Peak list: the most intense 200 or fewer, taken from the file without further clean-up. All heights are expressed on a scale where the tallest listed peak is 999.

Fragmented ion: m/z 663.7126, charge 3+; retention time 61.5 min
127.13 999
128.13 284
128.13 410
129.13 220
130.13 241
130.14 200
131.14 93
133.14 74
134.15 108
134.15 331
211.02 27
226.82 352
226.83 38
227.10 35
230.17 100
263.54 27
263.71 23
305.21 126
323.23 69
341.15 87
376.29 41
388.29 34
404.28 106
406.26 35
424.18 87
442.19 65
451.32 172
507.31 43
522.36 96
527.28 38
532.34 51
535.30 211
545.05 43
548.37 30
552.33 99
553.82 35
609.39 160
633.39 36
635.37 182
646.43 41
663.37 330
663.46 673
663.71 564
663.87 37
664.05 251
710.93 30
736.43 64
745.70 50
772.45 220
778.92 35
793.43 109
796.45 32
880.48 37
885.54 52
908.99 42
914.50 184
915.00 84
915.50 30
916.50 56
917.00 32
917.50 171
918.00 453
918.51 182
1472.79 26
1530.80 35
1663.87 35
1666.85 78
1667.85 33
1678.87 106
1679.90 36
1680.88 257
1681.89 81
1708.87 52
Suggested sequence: [+304.2071]-VQTYPGRFPMGK[+304.2071]
Estimated confidence: 90%
PTMs: a TMTpro tag on the N-terminus and a TMTpro tag on K12
Monoisotopic mass: 1988.1163 Da
Share of listed intensity explained: 46%
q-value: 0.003
Precursor neutral mass: 1988.116 Da
Fragment matches:
m/z 127.13: tag reporter
m/z 663.71: prec+++
m/z 128.13: tag reporter
m/z 134.15: tag reporter
m/z 128.13: tag reporter
m/z 664.05: prec+++ isotope
m/z 130.13: tag reporter
m/z 129.13: tag reporter
m/z 130.14: tag reporter
m/z 451.32: y1
m/z 305.21: cleaved tag
m/z 793.43: y11++
m/z 134.15: tag reporter
m/z 404.28: b1
m/z 131.14: tag reporter
m/z 133.14: tag reporter
m/z 736.43: y4
m/z 532.34: b2
m/z 376.29: a1
m/z 633.39: b3
m/z 553.82: b7++
m/z 796.45: b4

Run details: Proteins were proteolysed with trypsin. Data acquired on Orbitrap Fusion Lumos.